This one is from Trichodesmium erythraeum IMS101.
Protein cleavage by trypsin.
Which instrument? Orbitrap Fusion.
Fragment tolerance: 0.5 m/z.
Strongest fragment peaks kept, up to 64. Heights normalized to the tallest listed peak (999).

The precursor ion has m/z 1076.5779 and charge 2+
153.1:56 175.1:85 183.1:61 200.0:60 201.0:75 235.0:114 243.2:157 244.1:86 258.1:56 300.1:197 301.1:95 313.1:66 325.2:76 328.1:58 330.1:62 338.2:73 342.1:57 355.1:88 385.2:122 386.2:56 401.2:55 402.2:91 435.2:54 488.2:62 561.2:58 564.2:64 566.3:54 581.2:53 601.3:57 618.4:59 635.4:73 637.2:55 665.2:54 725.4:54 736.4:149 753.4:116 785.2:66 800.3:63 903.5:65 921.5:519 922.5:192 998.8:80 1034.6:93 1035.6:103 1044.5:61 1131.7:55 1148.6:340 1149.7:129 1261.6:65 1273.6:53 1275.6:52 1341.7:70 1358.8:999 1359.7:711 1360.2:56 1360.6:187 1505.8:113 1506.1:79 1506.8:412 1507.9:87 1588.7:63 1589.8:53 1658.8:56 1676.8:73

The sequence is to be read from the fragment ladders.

The precursor at m/z 1076.5779, charge 2+, has a neutral mass of 2151.141 Da.

The y series goes from the C-terminus, and its starting value is water plus a proton (19.018):
y1 175.1: +156.1 = R
y3 401.2: +226.1 = a mass that would fit E + P, or L/I + L/I
y4 488.2: +87.0 = S
y5 635.4: +147.2 = F
y6 736.4: +101.0 = T
y8 921.5: +185.1 = a mass that would fit A + N, or G + K/Q
y9 1034.6: +113.1 = L/I
y10 1148.6: +114.0 = N
y11 1261.6: +113.0 = L/I
y12 1358.8: +97.2 = P
y13 1505.8: +147.0 = F
MH+ exceeds the last y ion by 646.3, corresponding to unidentified residues

b ions: N-terminus first, starting mass one proton (1.007):
b2 243.2: +242.2 = a mass that would fit E + L/I, or K/Q + N
b3 300.1: +56.9 = G

Joining the ladders at b 300.1 and y 1505.8: 347.3 = unidentified residues

From these steps alone: [242.2]G[347.3]FPLNL[185.1]TFS[226.1]R. L is written for L/I.

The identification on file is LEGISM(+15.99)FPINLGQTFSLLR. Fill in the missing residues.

Gap 242.2 -> LE (242.127)
Gap 347.3 -> ISM(+15.99) (347.151)
Gap 185.1 -> GQ (185.080)
Gap 226.1 -> LL (226.168)
The whole peptide comes to 2151.140 Da, against 2151.141 measured.

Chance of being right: 99%
Annotation: {"y1": 175.1, "b2": 243.2, "b3": 300.1, "a4": 385.2, "y3": 401.2, "y4": 488.2, "y5-NH3": 618.4, "y5": 635.4, "y6": 736.4, "y13^2": 753.4, "y8-H2O": 903.5, "y8": 921.5, "y8 M+1": 922.5, "y9": 1034.6, "y10-NH3": 1131.7, "y10": 1148.6, "y10 M+1": 1149.7, "y11": 1261.6, "y12-NH3": 1341.7, "y12": 1358.8, "y12 M+1": 1359.7, "y13": 1505.8}